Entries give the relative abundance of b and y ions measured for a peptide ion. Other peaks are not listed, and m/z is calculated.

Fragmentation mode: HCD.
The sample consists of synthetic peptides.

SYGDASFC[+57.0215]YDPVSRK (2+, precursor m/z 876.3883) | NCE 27
1501.674 6 = y13
1444.653 1 = y12
1362.531 1 = b12
1329.626 7 = y11
1258.589 23 = y10
1171.556 22 = y9
1166.410 22 = b10
1051.383 2 = b9
1024.488 31 = y8
888.319 4 = b8
864.457 18 = y7
832.872 7 = y14^2
803.336 2 = b14^2
751.341 45 = y13^2
728.289 5 = b7
722.830 8 = y12^2
701.394 15 = y6
665.316 40 = y11^2
629.798 10 = y10^2
586.367 100 = y5
581.220 6 = b6
512.748 2 = y8^2
494.188 9 = b5
489.314 2 = y4
423.151 10 = b4
390.246 9 = y3
308.124 4 = b3
303.214 4 = y2
251.103 10 = b2
147.113 2 = y1

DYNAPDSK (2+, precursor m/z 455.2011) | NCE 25
631.305 100 = y6
517.262 35 = y5
464.178 6 = b4
446.225 49 = y4
397.688 4 = y7^2
393.140 14 = b3
349.172 4 = y3
279.098 26 = b2
234.145 19 = y2
147.113 18 = y1

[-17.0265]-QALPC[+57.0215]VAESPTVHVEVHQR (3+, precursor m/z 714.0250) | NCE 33
1488.755 5 = y13
1417.718 5 = y12
1288.676 12 = y11
1201.644 36 = y10
1104.591 11 = y9
1003.543 13 = y8
922.957 27 = y16^2
904.475 92 = y7
874.431 34 = y15^2
794.416 55 = y14^2
767.416 68 = y6
744.881 100 = y13^2
736.864 4 = b14^2
709.363 23 = y12^2
668.347 57 = y5
644.841 69 = y11^2
601.325 67 = y10^2
552.799 7 = y9^2
539.305 24 = y4
502.275 15 = y8^2
452.741 49 = y7^2
440.236 27 = y3
393.213 4 = b4
303.178 13 = y2
296.160 5 = b3
183.076 11 = b2
175.119 35 = y1

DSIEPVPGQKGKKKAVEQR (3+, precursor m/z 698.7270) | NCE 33
1171.727 1 = y10
1043.632 4 = y9
946.557 2 = y17^2
890.015 11 = y16^2
858.516 2 = y7
825.494 66 = y15^2
776.968 7 = y14^2
730.421 4 = y6
727.434 100 = y13^2
678.907 3 = y12^2
650.396 1 = y11^2
602.326 3 = y5
586.367 1 = y10^2
542.246 1 = b5
531.289 1 = y4
445.193 4 = b4
432.220 1 = y3
316.150 8 = b3
303.178 6 = y2
203.066 5 = b2
175.119 1 = y1

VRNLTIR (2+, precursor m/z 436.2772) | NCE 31
697.436 39 = b6
616.378 80 = y5
584.352 49 = b5
502.335 18 = y4
483.304 10 = b4
389.251 16 = y3
386.743 11 = y6^2
370.220 7 = b3
292.679 8 = b5^2
288.203 6 = y2
256.177 10 = b2
242.156 2 = b4^2
175.119 100 = y1

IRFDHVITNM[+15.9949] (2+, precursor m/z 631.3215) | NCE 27
1096.590 15 = b9
992.451 3 = y8
982.547 24 = b8
881.499 100 = b7
768.415 62 = b6
730.355 5 = y6
669.347 35 = b5
593.296 4 = y5
574.779 2 = y9^2
548.799 24 = b9^2
532.288 20 = b4
494.228 21 = y4
491.777 12 = b8^2
441.253 21 = b7^2
417.261 1 = b3
384.711 28 = b6^2
381.144 56 = y3
335.177 9 = b5^2
280.096 45 = y2
270.192 3 = b2
166.053 38 = y1

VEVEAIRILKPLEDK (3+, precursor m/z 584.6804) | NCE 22
1023.620 6 = b9
826.983 29 = y14^2
803.464 6 = b14^2
762.461 100 = y13^2
745.951 9 = b13^2
729.414 3 = y6
712.927 26 = y12^2
648.406 9 = y11^2
612.887 4 = y10^2
601.319 10 = y5
556.345 1 = y9^2
457.229 2 = b4
455.771 2 = b8^2
399.229 2 = b7^2
328.187 5 = b3
301.163 2 = y5^2
262.140 16 = y2
229.118 52 = b2
147.113 4 = y1

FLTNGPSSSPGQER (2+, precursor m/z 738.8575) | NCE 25
1216.555 35 = y12
1115.508 40 = y11
1001.465 77 = y10
944.443 98 = y9
891.421 8 = b9
847.390 8 = y8
804.389 3 = b8
760.358 23 = y7
717.357 4 = b7
673.326 50 = y6
665.323 14 = y13^2
608.781 100 = y12^2
586.294 92 = y5
558.257 23 = y11^2
533.272 21 = b5
501.236 20 = y10^2
489.242 7 = y4
476.250 11 = b4
472.725 18 = y9^2
432.220 6 = y3
362.207 27 = b3
304.162 10 = y2
261.160 47 = b2
175.119 9 = y1

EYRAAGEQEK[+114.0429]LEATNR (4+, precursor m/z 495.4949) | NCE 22
1034.454 4 = b9
905.411 2 = b8
777.353 10 = b7
759.863 4 = b12^2
703.373 12 = y6
695.341 20 = b11^2
694.842 16 = y11^2
666.331 4 = y10^2
648.310 8 = b6
638.799 11 = b10^2
617.310 7 = y15^3
601.810 26 = y9^2
591.289 27 = b5
590.289 65 = y5
562.955 5 = y14^3
537.781 26 = y8^2
520.251 4 = b4
517.731 5 = b9^2
506.911 3 = b12^3
487.243 6 = y12^3
473.259 21 = y7^2
463.897 12 = b11^3
463.564 10 = y11^3
461.247 100 = y4
453.209 5 = b8^2
426.202 3 = b10^3
401.542 5 = y9^3
390.210 49 = y3
389.180 5 = b7^2
352.190 5 = y6^2
296.148 3 = b5^2
295.648 2 = y5^2
289.162 16 = y2
231.127 11 = y4^2
195.608 5 = y3^2
175.119 4 = y1

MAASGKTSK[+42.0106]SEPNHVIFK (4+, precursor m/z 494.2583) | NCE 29
1070.563 10 = y9
983.531 2 = y8
886.471 5 = y16^2
854.488 55 = y7
850.952 36 = y15^2
807.436 17 = y14^2
778.925 5 = y13^2
757.436 6 = y6
714.878 24 = y12^2
664.354 7 = y11^2
647.318 2 = b7
643.393 9 = y5
620.838 9 = y10^2
614.995 72 = y17^3
591.316 100 = y16^3
567.637 56 = y15^3
538.626 13 = y14^3
535.785 5 = y9^2
519.619 2 = y13^3
427.748 47 = y7^2
414.228 1 = y10^3
407.265 15 = y3
322.200 6 = y5^2
294.181 30 = y2
274.122 12 = b3
203.085 56 = b2
147.113 29 = y1

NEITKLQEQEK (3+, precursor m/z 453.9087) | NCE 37
1003.542 11 = y8
902.494 18 = y7
774.399 100 = y6
661.315 37 = y5
623.338 1 = y10^2
586.320 2 = b5
558.817 4 = y9^2
533.257 34 = y4
502.275 47 = y8^2
451.751 36 = y7^2
404.214 15 = y3
357.177 3 = b3
276.155 14 = y2
244.093 20 = b2
147.113 22 = y1